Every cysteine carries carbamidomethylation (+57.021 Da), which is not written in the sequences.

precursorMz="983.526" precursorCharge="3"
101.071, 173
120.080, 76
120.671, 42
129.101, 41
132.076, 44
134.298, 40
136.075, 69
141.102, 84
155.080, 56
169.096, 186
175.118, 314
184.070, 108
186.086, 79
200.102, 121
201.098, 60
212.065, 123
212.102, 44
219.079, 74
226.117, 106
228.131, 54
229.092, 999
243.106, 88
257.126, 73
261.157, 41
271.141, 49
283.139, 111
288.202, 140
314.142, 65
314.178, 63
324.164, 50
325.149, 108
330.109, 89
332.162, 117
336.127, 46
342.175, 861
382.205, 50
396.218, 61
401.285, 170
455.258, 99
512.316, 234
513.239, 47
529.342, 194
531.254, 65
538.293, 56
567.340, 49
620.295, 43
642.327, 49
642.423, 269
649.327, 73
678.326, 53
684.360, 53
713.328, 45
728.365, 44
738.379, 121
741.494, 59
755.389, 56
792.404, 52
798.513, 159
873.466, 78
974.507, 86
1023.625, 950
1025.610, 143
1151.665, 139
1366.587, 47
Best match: NNILTQAAQAM(ox)LAQANQQPQGVLQLLR
Certainty: 90%
Mods: oxidation on M11
Monoisotopic mass: 2947.5662 Da
Bonds covered: 12 of 26
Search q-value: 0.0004
Residues the ladder does not order: T5-Q6, A7-Q18, P19-Q20
Fragment ions:
101.071, 173 "imm(Q)"
120.080, 76 "unassigned"
120.671, 42 "unassigned"
129.101, 41 "unassigned"
132.076, 44 "unassigned"
134.298, 40 "unassigned"
136.075, 69 "unassigned"
141.102, 84 "unassigned"
155.080, 56 "unassigned"
169.096, 186 "unassigned"
175.118, 314 "y1+"
184.070, 108 "unassigned"
186.086, 79 "int. AN"
200.102, 121 "int. QA"
201.098, 60 "a2+"
212.065, 123 "b2-NH3+"
212.102, 44 "unassigned"
219.079, 74 "int. AM(ox)"
226.117, 106 "int. QP"
228.131, 54 "int. NI"
229.092, 999 "b2+"
243.106, 88 "int. NQ"
257.126, 73 "unassigned"
261.157, 41 "unassigned"
271.141, 49 "int. QAA"
283.139, 111 "int. PQG"
288.202, 140 "y2+"
314.142, 65 "int. QAN"
314.178, 63 "a3+"
324.164, 50 "b3-H2O+"
325.149, 108 "b3-NH3+"
330.109, 89 "unassigned"
332.162, 117 "int. AM(ox)L"
336.127, 46 "unassigned"
342.175, 861 "b3+"
382.205, 50 "int. PQGV"
396.218, 61 "unassigned"
401.285, 170 "y3+"
455.258, 99 "b4+"
512.316, 234 "y9++"
513.239, 47 "unassigned"
529.342, 194 "y4+"
531.254, 65 "unassigned"
538.293, 56 "b5-H2O+"
567.340, 49 "unassigned"
620.295, 43 "unassigned"
642.327, 49 "unassigned"
642.423, 269 "y5+"
649.327, 73 "unassigned"
678.326, 53 "unassigned"
684.360, 53 "b6+"
713.328, 45 "unassigned"
728.365, 44 "unassigned"
738.379, 121 "b7-NH3+"
741.494, 59 "y6+"
755.389, 56 "unassigned"
792.404, 52 "unassigned"
798.513, 159 "y7+"
873.466, 78 "unassigned"
974.507, 86 "unassigned"
1023.625, 950 "y9+"
1025.610, 143 "unassigned"
1151.665, 139 "unassigned"
1366.587, 47 "unassigned"

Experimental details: Cleavage enzyme: trypsin. Mass spectrometer: Q Exactive. Fragmentation method: HCD.